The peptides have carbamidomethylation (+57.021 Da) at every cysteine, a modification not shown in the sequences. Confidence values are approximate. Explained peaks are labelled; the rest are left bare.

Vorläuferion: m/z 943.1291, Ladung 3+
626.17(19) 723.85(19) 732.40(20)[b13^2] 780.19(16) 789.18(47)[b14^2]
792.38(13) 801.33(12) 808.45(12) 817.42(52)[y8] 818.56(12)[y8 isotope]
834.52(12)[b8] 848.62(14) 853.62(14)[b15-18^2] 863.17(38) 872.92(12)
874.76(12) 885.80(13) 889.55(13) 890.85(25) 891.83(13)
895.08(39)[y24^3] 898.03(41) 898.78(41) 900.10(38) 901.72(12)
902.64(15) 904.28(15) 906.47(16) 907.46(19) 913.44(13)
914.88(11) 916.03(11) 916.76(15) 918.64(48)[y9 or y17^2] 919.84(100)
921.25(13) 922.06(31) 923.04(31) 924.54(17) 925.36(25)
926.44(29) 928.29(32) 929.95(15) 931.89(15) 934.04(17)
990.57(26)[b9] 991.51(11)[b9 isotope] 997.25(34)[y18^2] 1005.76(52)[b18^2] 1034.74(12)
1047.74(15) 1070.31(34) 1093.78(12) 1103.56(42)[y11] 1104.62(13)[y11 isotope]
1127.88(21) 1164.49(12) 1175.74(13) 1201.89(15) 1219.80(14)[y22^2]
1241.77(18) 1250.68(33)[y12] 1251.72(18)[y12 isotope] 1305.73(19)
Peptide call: SGPFGQLFRPDNFIFGQTGAGNNWAK as its M+1 isotope, low, 55%; else SGPFGQLFRPDN[Deamidated]FIFGQTGAGNNWAK, very low, 20%; else SGPFGQLFRPDNFIFGQ[Deamidated]TGAGNNWAK, very low, 5%; else none of these, very low, 20%

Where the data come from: Species: Mus musculus. Digestion was done with trypsin. The mass spectrometer used was LTQ Orbitrap Elite, with CID as the fragmentation method. Fragments were measured at unit resolution, so match them within 0.5 m/z.